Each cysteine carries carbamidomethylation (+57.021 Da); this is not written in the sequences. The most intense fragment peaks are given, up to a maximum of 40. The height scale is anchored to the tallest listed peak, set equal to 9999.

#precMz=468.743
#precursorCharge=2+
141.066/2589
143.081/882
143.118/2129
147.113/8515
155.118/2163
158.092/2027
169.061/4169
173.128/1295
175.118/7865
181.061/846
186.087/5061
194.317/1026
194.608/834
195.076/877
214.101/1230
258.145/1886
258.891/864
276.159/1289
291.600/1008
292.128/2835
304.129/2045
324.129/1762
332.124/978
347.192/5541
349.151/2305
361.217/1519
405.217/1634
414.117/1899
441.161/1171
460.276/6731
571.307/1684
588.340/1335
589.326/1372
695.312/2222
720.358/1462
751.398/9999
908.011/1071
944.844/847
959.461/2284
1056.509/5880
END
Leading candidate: ANYQLAEK - 0.99
Mods: none; Formula: C41H65N11O14; Theoretical neutral mass: 935.4712 Da; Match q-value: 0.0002; Source protein: Transcription termination factor 3, mitochondrial (C50F4.12, Q18746); Location: 376-383; Protein's organism: Caenorhabditis elegans; Order not shown by the fragments: A1-N2
What each peak is:
* 147.11 = y1 +K
* 276.16 = y2 +E
* 347.19 = y3 +A
* 460.28 = y4 +L
* 588.34 = y5 +Q
* 751.40 = y6 +Y
* 186.09 = b2 +AN
* 349.15 = b3 +Y
* 258.15 = y2-18
* 571.31 = y5-17
* 169.06 = b2-17
* 332.12 = b3-17
* 158.09 = a2
* 292.13 = internal YQ

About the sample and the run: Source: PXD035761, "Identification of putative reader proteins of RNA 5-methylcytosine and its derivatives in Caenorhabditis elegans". The biological material was derived from Caenorhabditis elegans. The sample: material: whole worm lysate, RNA bait pulldown; time: gravid adult; medium: NGM plates with E. coli HB101. Digest: trypsin. Acquisition was done on Q Exactive. Note that fragments of known charge are reported as if singly charged.